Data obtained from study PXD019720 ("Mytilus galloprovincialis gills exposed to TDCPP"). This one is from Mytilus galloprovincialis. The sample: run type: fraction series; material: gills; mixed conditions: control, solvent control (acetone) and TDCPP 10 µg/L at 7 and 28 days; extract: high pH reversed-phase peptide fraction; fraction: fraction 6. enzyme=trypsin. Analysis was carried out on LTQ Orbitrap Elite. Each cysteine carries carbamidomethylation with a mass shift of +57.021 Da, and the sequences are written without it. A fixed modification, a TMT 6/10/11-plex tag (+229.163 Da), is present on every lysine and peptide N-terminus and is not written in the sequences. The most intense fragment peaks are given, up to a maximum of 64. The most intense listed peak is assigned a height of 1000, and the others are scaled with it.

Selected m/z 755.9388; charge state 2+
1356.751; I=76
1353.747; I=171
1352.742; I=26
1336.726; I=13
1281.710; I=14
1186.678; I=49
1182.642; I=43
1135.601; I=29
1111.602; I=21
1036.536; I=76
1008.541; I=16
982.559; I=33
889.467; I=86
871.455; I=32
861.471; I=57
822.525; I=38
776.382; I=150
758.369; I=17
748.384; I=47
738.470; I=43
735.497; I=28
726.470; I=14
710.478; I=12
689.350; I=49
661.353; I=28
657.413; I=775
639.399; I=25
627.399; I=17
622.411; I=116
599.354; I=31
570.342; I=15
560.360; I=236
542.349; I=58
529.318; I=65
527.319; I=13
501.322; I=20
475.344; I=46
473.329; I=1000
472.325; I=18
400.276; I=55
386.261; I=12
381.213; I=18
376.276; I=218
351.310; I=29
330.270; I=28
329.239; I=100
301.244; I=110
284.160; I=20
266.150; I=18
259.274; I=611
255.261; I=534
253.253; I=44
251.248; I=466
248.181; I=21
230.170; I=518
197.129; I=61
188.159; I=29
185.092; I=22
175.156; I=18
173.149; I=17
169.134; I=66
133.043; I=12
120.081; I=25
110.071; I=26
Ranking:
  VAECSIFVK | 0.99
Elemental formula: C63[13C]8H117N13[15N]2O18S
Calculated monoisotopic mass: 1509.8631 Da
Mass error: -0.0 ppm
Share of listed intensity explained: 30%
Backbone bonds with an ion: 8 of 8
Measured neutral mass: 1509.863 Da
Residues whose order the peaks leave open: none
Matched peaks:
mz,ion
120.08,imm F
133.04,imm C(cam)
230.17,tag ion
301.24,a1
329.24,b1
376.28,y1
400.28,b2
475.34,y2
501.32,a3
529.32,b3
622.41,y3
661.35,a4
689.35,b4
735.50,y4
748.38,a5
758.37,b5-H2O
776.38,b5
822.53,y5
861.47,a6
871.46,b6-H2O
889.47,b6
982.56,y6
1008.54,a7
1036.54,b7
1111.60,y7
1135.60,b8
1182.64,y8